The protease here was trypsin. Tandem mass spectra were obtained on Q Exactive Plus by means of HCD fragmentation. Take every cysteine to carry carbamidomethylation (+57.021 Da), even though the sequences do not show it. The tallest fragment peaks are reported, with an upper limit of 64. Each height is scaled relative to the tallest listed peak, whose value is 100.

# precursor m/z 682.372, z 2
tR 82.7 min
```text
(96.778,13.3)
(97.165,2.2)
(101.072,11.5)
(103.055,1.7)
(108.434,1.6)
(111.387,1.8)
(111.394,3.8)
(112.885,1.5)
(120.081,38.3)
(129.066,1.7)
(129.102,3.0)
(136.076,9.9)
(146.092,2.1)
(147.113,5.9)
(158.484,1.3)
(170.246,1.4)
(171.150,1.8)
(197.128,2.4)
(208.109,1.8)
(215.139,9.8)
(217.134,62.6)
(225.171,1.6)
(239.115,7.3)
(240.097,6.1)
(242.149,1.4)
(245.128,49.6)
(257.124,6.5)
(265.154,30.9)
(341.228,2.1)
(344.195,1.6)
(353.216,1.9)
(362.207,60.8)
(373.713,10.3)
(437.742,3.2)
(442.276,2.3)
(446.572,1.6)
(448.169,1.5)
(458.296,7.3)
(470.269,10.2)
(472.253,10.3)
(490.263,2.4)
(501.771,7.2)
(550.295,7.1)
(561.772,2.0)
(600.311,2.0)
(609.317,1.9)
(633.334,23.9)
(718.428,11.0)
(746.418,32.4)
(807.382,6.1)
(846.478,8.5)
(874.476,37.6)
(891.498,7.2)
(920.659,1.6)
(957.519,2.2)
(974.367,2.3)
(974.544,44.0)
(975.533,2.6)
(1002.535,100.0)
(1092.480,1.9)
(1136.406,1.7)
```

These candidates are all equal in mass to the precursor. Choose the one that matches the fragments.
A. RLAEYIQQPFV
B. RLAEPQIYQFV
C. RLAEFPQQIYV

A = RLAEYIQQPFV.

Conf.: very high, 99%
Peak assignments:
| m/z | ion |
|---|---|
| 101.072 | imm. Q |
| 120.081 | imm. F |
| 136.076 | imm. Y |
| 217.134 | internal PF-CO |
| 242.149 | internal IQ |
| 245.128 | internal PF |
| 257.124 | internal QQ |
| 265.154 | y2 |
| 341.228 | b3 |
| 344.195 | y3-H2O |
| 362.207 | y3 |
| 373.713 | b6++ |
| 437.742 | b7++ |
| 442.276 | a4 |
| 470.269 | b4 |
| 472.253 | y4-H2O |
| 490.263 | y4 |
| 501.771 | b8++ |
| 550.295 | b9++ |
| 633.334 | b5 |
| 718.428 | a6 |
| 746.418 | b6 |
| 846.478 | a7 |
| 874.476 | b7 |
| 974.544 | a8 |
| 1002.535 | b8 |